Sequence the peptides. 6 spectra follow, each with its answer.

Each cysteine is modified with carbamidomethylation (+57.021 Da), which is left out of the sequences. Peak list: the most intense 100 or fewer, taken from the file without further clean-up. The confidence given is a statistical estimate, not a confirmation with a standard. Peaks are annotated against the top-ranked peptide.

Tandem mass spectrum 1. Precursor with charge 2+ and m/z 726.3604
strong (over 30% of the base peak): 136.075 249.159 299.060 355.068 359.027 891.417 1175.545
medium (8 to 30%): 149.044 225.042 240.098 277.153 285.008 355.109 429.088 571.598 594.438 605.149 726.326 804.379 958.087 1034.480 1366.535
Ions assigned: y7 at 804.38 | y8 +S at 891.42 | y11 +GNI at 1175.55 | b2 +YL at 277.15 | a2 at 249.16 | imm Y at 136.08
Hits:
- YLGNISGNQTQEK (90%)

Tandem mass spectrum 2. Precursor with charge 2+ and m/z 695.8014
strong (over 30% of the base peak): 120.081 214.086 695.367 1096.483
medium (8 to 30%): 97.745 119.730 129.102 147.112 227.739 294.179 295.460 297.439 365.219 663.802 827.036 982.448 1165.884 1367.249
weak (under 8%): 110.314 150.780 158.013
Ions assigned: y1 +K at 147.11 | y2 +F at 294.18 | y3 +A at 365.22 | y9 at 982.45 | y10 +N at 1096.48 | y1-H2O at 129.10 | p-CH4SO++ at 663.80 | imm F at 120.08
Hits:
- FM[+15.9949]NGETDNTAFK (90%)

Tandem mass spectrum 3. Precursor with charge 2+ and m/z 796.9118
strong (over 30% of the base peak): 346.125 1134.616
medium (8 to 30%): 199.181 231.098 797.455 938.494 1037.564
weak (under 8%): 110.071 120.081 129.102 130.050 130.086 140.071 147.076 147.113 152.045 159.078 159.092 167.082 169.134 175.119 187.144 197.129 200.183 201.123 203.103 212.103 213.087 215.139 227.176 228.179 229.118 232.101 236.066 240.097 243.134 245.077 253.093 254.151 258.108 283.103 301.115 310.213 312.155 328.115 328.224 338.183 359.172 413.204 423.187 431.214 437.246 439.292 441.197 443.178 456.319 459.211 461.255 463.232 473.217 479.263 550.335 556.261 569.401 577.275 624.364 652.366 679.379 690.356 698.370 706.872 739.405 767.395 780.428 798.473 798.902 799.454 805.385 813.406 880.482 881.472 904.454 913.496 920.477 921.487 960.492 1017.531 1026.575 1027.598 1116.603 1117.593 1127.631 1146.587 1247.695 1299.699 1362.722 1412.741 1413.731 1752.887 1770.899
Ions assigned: y1 +R at 175.12 | y2 +Y at 338.18 | y3 +V at 437.25 | y4 +I at 550.34 | y5 +E at 679.38 | y6 +T at 780.43 | y7 +T at 881.47 | y8 +G at 938.49 | y9 +V at 1037.56 | y10 +P at 1134.62 | y11 +L at 1247.70 | y12 +D at 1362.72 | b2 +TE at 231.10 | b3 +D at 346.13 | b4 +L at 459.21 | b5 +P at 556.26 | b8 +VGT at 813.41 | y8-H2O at 920.48 | y10-H2O at 1116.60 | b2-H2O at 213.09 | b3-H2O at 328.12 | b4-H2O at 441.20 | a2 at 203.10 | a4 at 431.21 | int. GT at 159.08 | int. PV-CO at 169.13 | int. PV at 197.13 | int. DL-CO at 201.12 | int. EI-CO at 215.14 | int. DL at 229.12 | int. EI at 243.13 | int. ED at 245.08 | int. PVG at 254.15 | int. LPV at 310.21 | b2 iso1 at 232.10
Hits:
- TEDLPVGTTEIVYR (99%)

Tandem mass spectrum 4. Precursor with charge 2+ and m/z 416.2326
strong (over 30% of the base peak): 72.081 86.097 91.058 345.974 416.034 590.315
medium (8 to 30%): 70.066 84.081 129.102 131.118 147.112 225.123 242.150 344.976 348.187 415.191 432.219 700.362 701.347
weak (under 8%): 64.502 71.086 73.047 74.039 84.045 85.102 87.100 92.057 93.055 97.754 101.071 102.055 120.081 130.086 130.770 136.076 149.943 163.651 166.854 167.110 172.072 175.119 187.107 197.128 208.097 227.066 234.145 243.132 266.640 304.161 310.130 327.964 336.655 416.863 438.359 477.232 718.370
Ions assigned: y1 +K at 147.11 | y2 +S at 234.15 | y3 +N at 348.19 | y4 +E at 477.23 | y5 +I at 590.32 | y6 +Q at 718.37 | b2 +LQ at 242.15 | y1-H2O at 129.10 | y1-NH3 at 130.09 | y6-H2O at 700.36 | y6-NH3 at 701.35 | b2-NH3 at 225.12 | int. IE at 243.13 | imm E-H2O at 84.05 | imm K-NH3 at 84.08 | imm L/I at 86.10 | imm Q at 101.07 | imm E at 102.06 | imm L/I iso1 at 87.10
Hits:
- LQIENSK (99%)

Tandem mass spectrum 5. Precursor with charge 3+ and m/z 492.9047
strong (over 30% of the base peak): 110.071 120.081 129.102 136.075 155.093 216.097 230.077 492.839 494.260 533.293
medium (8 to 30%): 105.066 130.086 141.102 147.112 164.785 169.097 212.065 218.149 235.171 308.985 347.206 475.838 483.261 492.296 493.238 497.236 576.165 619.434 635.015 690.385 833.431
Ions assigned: y1 +K at 147.11 | y2 +A at 218.15 | y5 +VTD at 533.29 | y9 at 833.43 | b2 +DN at 230.08 | b5 +VPA at 497.24 | y1-H2O at 129.10 | y1-NH3 at 130.09 | b2-H2O at 212.07
Hits:
- DNVPAM[+15.9949]SGGVVTDAK (90%)

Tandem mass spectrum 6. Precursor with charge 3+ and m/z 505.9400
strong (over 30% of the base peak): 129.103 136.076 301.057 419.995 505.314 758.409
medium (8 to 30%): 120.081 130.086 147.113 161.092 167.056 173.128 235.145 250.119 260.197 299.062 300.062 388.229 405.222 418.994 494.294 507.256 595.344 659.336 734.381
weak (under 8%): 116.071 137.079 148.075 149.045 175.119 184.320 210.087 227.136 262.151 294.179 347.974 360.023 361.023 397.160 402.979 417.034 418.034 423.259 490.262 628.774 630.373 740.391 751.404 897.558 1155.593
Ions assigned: y1 +K at 147.11 | y2 +L at 260.20 | y3 +Y at 423.26 | y4 +A at 494.29 | y5 +T at 595.34 | b6 at 659.34 | b7 +V at 758.41 | y1-H2O at 129.10 | y1-NH3 at 130.09 | b7-H2O at 740.39 | a2 at 161.09 | imm Y at 136.08 | imm Y iso1 at 137.08
Hits:
- TSLKDNVYTAYLK (99%)

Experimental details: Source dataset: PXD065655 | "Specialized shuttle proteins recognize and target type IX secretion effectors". The sample derives from Flavobacterium johnsoniae. Proteolysis: trypsin. Run on Q Exactive Plus. Fragments with a clear isotope pattern were recalculated as singly charged ions.